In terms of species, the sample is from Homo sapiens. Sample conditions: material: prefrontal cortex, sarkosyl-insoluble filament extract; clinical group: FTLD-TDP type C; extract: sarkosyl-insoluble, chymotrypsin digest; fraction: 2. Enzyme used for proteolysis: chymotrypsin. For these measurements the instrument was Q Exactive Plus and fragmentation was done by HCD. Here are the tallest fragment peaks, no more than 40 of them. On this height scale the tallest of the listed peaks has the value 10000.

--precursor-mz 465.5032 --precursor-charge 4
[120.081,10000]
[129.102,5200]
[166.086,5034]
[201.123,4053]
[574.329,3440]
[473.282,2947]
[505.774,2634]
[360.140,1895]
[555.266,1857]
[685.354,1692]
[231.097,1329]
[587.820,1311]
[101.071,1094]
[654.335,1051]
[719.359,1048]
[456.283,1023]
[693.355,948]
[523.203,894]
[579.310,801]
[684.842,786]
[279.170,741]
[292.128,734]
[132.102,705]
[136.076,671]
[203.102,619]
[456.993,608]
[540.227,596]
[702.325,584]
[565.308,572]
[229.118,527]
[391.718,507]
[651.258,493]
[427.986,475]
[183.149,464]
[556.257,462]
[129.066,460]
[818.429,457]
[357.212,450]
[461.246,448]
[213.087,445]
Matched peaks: 132.102 = y1, 473.282 = y4, 574.329 = y5, 229.118 = b2, 357.212 = b3, 456.283 = b4, 505.774 = b8++, 579.310 = b9++, 693.355 = y11-H2O++, 201.123 = a2, 461.246 = parent-NH3++++, 555.266 = PRWD internal, 101.071 = imm Q, 120.081 = imm F
Rank 1: DLKVPRWDFQTGRQL
Reliability: 99%
Modified residues: none; Molecular formula: C84H131N25O23; Calculated monoisotopic mass: 1857.9850 Da; Precursor mass error: -0.7 ppm; Matched intensity: 52%; Backbone bonds with an ion: 8 of 14; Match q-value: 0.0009; Protein: Pyruvate dehydrogenase phosphatase regulatory subunit, mitochondrial (PDPR, Q8NCN5); Protein positions: 443-457; Taxon: Homo sapiens; Measured neutral mass: 1857.984 Da; Order not fixed by the main ion series: D1-L2, P5-D8, G12-Q14